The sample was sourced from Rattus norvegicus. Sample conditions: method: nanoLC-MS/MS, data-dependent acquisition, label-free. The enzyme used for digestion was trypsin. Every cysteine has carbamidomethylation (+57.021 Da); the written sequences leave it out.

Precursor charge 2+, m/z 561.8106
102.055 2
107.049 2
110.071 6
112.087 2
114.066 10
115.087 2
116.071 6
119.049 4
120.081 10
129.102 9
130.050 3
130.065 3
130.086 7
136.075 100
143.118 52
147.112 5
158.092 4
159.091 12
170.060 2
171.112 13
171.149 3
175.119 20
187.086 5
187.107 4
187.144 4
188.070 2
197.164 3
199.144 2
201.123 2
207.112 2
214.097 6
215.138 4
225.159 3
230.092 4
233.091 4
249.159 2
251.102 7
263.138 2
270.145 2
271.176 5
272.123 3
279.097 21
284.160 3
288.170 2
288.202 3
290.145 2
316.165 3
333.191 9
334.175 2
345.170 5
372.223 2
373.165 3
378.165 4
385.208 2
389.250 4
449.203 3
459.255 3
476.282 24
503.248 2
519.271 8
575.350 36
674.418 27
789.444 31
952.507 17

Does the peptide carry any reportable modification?
No reportable modification.

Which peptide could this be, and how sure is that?
GLYDVVSTLR
P(correct): 0.99

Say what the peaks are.
mz,ion
112.087,immonium R-NH3
136.075,immonium Y
143.118,a_2
158.092,y_1-NH3
171.112,b_2
171.149,int VV-CO
175.119,y_1
187.107,int VS
187.144,int TL-CO
199.144,int VV
215.138,int TL
251.102,int YD-CO
271.176,y_2-NH3
279.097,int YD
288.202,y_2
316.165,b_3-H2O
334.175,b_3
372.223,y_3-NH3
378.165,int YDV
389.250,y_3
449.203,b_4
459.255,y_4-NH3
476.282,y_4
575.350,y_5
674.418,y_6
789.444,y_7
952.507,y_8

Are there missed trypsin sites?
None present.

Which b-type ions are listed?
b2, b3 and b4.